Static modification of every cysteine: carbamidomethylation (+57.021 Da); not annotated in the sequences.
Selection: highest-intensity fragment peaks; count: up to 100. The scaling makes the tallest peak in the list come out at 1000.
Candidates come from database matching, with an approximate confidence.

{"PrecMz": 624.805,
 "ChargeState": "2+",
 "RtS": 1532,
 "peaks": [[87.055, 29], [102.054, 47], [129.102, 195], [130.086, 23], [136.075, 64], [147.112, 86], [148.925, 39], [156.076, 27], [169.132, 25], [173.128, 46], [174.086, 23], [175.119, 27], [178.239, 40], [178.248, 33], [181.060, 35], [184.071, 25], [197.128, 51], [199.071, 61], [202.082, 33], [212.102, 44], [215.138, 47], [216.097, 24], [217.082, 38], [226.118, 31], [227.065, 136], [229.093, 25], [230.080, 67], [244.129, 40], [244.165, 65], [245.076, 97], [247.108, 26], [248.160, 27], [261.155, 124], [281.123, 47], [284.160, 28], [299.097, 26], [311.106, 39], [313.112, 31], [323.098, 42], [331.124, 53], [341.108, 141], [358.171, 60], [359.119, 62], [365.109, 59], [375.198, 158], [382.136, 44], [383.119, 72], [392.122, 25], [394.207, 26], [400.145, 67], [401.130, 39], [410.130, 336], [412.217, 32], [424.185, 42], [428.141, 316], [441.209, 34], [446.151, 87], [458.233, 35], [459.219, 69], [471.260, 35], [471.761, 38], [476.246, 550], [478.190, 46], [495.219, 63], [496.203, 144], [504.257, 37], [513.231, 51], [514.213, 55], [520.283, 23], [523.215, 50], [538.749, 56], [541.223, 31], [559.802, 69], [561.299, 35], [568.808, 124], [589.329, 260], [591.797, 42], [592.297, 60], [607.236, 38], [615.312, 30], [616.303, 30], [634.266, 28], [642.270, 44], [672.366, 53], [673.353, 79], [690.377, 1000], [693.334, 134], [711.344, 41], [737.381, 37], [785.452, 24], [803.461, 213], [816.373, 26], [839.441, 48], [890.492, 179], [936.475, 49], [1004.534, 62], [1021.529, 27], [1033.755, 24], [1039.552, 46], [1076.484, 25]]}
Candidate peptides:
* EDNSITITNNK | confident, 99%
Molecular formula: C50H85N15O22
Monoisotopic mass: 1247.5994 Da
Backbone bonds with an ion: 9 of 10
Interpreted peaks: 87.055 [immonium N]; 102.054 [a1]; 129.102 [y1-H2O]; 130.086 [y1-NH3]; 147.112 [y1]; 174.086 [int(NS-CO)]; 184.071 [int(NS-H2O)]; 197.128 [int(IT-H2O)]; 202.082 [int(NS)]; 215.138 [int(IT)]; 216.097 [int(TN)]; 217.082 [a2]; 227.065 [b2-H2O]; 229.093 [int(NN)]; 244.129 [y2-NH3]; 245.076 [b2]; 261.155 [y2]; 331.124 [a3]; 341.108 [b3-H2O]; 358.171 [y3-NH3]; 359.119 [b3]; 375.198 [y3]; 428.141 [b4-H2O]; 446.151 [b4]; 458.233 [y4-H2O]; 459.219 [y4-NH3]; 476.246 [y4]; 541.223 [b5-H2O]; 589.329 [y5]; 642.270 [b6-H2O]; 672.366 [y6-H2O]; 673.353 [y6-NH3]; 690.377 [y6]; 785.452 [y7-H2O]; 803.461 [y7]; 890.492 [y8]; 1004.534 [y9]

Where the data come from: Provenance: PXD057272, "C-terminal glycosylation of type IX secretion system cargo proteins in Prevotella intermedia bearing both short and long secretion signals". The sample originates from Prevotella intermedia ATCC 25611 = DSM 20706. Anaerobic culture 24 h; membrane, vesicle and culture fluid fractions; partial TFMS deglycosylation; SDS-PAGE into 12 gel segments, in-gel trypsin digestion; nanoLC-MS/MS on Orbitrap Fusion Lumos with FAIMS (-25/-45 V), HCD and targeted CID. Sample conditions: strain: ATCC 25611; medium: brain-heart infusion and tryptic soy broth with hemin, vitamin K and cysteine; time: 24 h growth. Proteolysis: trypsin. How were the spectra acquired? On Orbitrap Fusion Lumos, using HCD.